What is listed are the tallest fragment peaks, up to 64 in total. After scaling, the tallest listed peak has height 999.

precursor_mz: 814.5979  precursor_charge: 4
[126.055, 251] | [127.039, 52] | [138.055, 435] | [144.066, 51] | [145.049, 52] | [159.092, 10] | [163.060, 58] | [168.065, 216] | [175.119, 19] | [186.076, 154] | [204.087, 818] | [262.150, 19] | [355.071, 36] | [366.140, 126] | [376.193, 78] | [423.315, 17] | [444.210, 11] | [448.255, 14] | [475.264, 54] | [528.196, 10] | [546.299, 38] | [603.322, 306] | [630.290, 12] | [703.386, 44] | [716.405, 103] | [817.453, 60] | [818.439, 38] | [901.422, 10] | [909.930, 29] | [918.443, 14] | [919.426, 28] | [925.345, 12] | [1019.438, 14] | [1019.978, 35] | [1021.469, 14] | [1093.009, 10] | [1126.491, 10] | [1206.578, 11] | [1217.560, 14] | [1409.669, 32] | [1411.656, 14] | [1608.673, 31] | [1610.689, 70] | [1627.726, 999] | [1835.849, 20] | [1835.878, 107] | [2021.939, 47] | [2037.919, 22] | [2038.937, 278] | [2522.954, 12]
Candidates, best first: {"WTNDLGSNMTIGAVNSR plus an N-glycan near 1419 Da; its composition is open": "high"}
Peak assignments:
138.055: HexNAc fragment
144.066: HexNAc fragment
159.092: imm. W
168.065: HexNAc-2H2O
175.119: y(1)+
186.076: HexNAc-H2O
204.087: HexNAc
262.150: y(2)+
366.140: HexHexNAc
376.193: y(3)+
444.210: internal TNDL
475.264: y(4)+
528.196: Hex2HexNAc
546.299: y(5)+
603.322: y(6)+
630.290: b(5)+
716.405: y(7)+
817.453: y(8)+
918.443: Y0++
1019.438: b(9)+
1019.978: Y1++
1206.578: y(12)+
1835.878: Y0+
2038.937: Y1+

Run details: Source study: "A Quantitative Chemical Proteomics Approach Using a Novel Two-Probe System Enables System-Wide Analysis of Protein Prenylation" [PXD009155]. Species in the dataset: Homo sapiens and Mus musculus. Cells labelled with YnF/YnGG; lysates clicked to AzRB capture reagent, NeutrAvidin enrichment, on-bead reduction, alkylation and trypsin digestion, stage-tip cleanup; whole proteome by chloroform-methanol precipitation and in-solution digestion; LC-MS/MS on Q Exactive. Digested with trypsin. Instrument used: Q Exactive.